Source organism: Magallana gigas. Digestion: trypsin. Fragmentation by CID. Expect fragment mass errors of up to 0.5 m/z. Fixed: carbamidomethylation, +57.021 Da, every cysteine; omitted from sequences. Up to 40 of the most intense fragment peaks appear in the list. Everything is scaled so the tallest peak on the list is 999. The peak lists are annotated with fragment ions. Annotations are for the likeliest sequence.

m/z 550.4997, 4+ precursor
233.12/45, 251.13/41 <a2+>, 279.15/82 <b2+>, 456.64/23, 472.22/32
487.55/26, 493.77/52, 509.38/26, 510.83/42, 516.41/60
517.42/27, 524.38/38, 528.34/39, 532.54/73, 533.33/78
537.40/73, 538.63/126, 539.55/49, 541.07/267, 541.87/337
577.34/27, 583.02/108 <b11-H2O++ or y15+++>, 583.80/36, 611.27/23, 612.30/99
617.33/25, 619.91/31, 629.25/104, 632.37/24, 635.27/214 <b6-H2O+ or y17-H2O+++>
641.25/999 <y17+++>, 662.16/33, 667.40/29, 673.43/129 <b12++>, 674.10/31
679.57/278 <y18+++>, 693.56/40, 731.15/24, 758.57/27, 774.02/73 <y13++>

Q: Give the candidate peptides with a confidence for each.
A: YDSSSISSMHSYHSLQNQK
Certainty: confident, 98%

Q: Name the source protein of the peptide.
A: Calcium-transporting ATPase (CGI_10023684, K1QZU8), residues 1251 to 1269 (other genes whose proteins hold it: 1).

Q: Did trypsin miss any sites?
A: None.

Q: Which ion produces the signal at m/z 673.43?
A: m/z 673.43 is due to b12++, that is, the first 12 residues (YDSSSISSMHSY), charge 2+.